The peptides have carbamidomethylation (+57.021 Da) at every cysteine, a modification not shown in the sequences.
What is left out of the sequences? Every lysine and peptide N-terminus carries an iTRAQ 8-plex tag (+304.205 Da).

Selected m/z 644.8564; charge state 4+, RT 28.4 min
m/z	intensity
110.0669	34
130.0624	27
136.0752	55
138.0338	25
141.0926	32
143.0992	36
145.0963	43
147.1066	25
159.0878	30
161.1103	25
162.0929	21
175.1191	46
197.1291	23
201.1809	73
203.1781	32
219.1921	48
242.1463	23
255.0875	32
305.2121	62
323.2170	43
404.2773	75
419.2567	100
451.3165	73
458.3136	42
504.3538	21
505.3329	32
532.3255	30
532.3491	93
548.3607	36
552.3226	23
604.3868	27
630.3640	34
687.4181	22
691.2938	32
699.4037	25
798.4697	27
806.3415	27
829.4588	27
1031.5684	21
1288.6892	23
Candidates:
1. VTVTQLAAAGNSGATTNAADVALR	good
Monoisotopic mass: 2575.3872 Da | Matched intensity: 22% | Bond coverage: 7 of 23 | Measured neutral mass: 2575.396 Da | Order taken from the database: T4-A14, N17-D20, V21-L23
What each peak is: 175.12 = y1 | 305.21 = tag ion | 404.28 = b1 | 458.31 = y4 | 505.33 = b2 | 604.39 = b3 | 829.46 = y8 | 1031.57 = y10

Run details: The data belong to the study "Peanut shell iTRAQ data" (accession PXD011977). The specimen is from Arachis hypogaea. Sample conditions: run type: fraction series; material: shell; extract: high-pH reversed-phase peptide fraction; itraq channels: mixed treatment conditions. Protease used: trypsin. Instrument used: TripleTOF 5600.